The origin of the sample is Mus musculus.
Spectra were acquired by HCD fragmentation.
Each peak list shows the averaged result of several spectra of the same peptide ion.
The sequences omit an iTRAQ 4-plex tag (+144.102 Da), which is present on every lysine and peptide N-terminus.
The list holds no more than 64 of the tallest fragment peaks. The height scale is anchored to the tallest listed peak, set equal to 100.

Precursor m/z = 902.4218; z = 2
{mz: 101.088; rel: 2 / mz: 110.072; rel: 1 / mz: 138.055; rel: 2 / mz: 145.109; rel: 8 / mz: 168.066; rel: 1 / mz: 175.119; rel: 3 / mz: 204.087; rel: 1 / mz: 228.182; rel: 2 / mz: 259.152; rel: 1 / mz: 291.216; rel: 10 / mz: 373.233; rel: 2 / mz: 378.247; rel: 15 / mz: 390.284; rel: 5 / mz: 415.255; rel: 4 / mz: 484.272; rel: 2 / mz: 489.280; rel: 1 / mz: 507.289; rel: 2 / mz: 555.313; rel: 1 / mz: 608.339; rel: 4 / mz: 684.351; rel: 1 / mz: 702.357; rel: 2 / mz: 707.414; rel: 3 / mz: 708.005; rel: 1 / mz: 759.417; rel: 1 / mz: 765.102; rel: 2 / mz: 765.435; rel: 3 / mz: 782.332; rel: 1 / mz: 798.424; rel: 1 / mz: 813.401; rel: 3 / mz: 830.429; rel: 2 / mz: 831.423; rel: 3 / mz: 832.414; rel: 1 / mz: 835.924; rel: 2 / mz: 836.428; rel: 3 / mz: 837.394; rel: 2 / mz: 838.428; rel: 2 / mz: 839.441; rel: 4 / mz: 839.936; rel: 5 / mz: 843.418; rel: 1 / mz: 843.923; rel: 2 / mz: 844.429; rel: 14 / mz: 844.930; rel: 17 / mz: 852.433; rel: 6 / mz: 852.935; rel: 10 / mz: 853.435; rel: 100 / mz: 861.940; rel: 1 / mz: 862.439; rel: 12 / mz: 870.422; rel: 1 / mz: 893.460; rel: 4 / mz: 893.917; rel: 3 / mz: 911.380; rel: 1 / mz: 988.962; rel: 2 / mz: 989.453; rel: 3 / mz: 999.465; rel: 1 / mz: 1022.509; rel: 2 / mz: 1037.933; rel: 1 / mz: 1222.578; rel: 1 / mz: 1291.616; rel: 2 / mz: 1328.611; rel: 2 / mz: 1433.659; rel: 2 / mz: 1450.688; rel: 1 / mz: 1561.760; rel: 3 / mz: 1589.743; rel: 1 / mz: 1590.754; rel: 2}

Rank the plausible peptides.
NRS[Phospho]AEEGEVTESK
Match confidence: very high, 99%

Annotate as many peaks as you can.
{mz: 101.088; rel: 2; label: ? / mz: 110.072; rel: 1; label: ? / mz: 138.055; rel: 2; label: ? / mz: 145.109; rel: 8; label: whole tag / mz: 168.066; rel: 1; label: ? / mz: 175.119; rel: 3; label: ? / mz: 204.087; rel: 1; label: ? / mz: 228.182; rel: 2; label: ? / mz: 259.152; rel: 1; label: b1 / mz: 291.216; rel: 10; label: y1 / mz: 373.233; rel: 2; label: ? / mz: 378.247; rel: 15; label: y2 / mz: 390.284; rel: 5; label: ? / mz: 415.255; rel: 4; label: b2 / mz: 484.272; rel: 2; label: b3-H3PO4 / mz: 489.280; rel: 1; label: y3-H2O / mz: 507.289; rel: 2; label: y3 / mz: 555.313; rel: 1; label: b4-H3PO4 / mz: 608.339; rel: 4; label: y4 / mz: 684.351; rel: 1; label: b5-H3PO4 / mz: 702.357; rel: 2; label: ? / mz: 707.414; rel: 3; label: y5 / mz: 708.005; rel: 1; label: ? / mz: 759.417; rel: 1; label: ? / mz: 765.102; rel: 2; label: ? / mz: 765.435; rel: 3; label: ? / mz: 782.332; rel: 1; label: b5 / mz: 798.424; rel: 1; label: ? / mz: 813.401; rel: 3; label: b6-H3PO4 / mz: 830.429; rel: 2; label: ? / mz: 831.423; rel: 3; label: ? / mz: 832.414; rel: 1; label: ? / mz: 835.924; rel: 2; label: ? / mz: 836.428; rel: 3; label: ? / mz: 837.394; rel: 2; label: ? / mz: 838.428; rel: 2; label: ? / mz: 839.441; rel: 4; label: ? / mz: 839.936; rel: 5; label: ? / mz: 843.418; rel: 1; label: ? / mz: 843.923; rel: 2; label: ? / mz: 844.429; rel: 14; label: ? / mz: 844.930; rel: 17; label: ? / mz: 852.433; rel: 6; label: ? / mz: 852.935; rel: 10; label: ? / mz: 853.435; rel: 100; label: precursor-H3PO4++ / mz: 861.940; rel: 1; label: ? / mz: 862.439; rel: 12; label: ? / mz: 870.422; rel: 1; label: b7-H3PO4 / mz: 893.460; rel: 4; label: y7 / mz: 893.917; rel: 3; label: precursor-NH3++ / mz: 911.380; rel: 1; label: b6 / mz: 988.962; rel: 2; label: ? / mz: 989.453; rel: 3; label: ? / mz: 999.465; rel: 1; label: b8-H3PO4 / mz: 1022.509; rel: 2; label: y8 / mz: 1037.933; rel: 1; label: ? / mz: 1222.578; rel: 1; label: y10 / mz: 1291.616; rel: 2; label: y11-H3PO4 / mz: 1328.611; rel: 2; label: b11-H3PO4 / mz: 1433.659; rel: 2; label: ? / mz: 1450.688; rel: 1; label: ? / mz: 1561.760; rel: 3; label: ? / mz: 1589.743; rel: 1; label: ? / mz: 1590.754; rel: 2; label: ?}

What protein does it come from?
182 kDa tankyrase-1-binding protein (Tnks1bp1, P58871), residues 1655 to 1667.